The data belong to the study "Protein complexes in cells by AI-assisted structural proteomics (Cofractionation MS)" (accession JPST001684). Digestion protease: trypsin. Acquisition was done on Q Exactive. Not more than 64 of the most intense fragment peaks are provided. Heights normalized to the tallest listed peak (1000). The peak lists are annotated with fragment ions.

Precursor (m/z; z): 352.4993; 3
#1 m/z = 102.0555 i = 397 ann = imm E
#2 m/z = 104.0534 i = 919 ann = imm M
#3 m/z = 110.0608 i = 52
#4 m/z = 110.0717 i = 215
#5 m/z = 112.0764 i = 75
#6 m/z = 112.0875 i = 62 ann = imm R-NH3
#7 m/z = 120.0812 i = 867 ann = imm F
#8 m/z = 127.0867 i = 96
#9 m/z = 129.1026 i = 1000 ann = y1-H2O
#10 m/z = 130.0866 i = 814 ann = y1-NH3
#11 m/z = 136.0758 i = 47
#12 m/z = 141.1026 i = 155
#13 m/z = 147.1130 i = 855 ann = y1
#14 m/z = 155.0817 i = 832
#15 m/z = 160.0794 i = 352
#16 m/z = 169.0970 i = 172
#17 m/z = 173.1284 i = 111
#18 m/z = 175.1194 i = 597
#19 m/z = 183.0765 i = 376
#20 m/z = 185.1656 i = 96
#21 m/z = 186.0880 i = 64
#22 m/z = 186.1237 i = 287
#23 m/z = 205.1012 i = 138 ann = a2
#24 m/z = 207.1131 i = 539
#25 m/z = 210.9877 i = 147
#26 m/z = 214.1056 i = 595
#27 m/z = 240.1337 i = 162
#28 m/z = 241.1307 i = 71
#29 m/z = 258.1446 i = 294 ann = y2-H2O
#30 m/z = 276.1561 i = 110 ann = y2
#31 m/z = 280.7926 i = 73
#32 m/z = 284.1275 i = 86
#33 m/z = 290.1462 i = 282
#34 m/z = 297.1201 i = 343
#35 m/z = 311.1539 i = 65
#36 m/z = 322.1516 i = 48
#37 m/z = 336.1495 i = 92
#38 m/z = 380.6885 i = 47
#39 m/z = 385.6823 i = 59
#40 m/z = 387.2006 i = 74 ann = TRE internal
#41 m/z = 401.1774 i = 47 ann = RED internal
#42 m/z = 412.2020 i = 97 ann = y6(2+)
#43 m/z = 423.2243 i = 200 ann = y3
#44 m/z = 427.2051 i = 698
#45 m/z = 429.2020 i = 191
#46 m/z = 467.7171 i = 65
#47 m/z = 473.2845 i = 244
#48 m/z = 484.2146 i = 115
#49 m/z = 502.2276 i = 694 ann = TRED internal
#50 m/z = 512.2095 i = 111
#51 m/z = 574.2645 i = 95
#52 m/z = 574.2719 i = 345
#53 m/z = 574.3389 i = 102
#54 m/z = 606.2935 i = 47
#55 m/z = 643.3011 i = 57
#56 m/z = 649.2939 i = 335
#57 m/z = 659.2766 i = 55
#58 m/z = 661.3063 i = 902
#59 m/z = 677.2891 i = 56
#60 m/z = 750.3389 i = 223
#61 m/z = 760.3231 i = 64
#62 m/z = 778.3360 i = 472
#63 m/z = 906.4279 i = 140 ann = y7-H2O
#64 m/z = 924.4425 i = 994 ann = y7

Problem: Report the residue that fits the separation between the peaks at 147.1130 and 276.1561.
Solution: The interval measures 129.0431 and matches glutamate (E), residue mass 129.0426.

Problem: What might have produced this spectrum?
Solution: MTREDFEK
ID confidence: confident, 99%

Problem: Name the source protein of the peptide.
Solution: Alpha-acetolactate decarboxylase (alsD, Q04777), residues 108 to 115.

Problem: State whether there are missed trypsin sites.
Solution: Cleavage was missed after R3, for a total of 1.

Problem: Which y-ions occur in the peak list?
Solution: y1, y2, y3, y6 and y7.

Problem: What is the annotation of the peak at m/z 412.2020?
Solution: m/z 412.2020: y6(2+), the last 6 residues (REDFEK), charge 2+.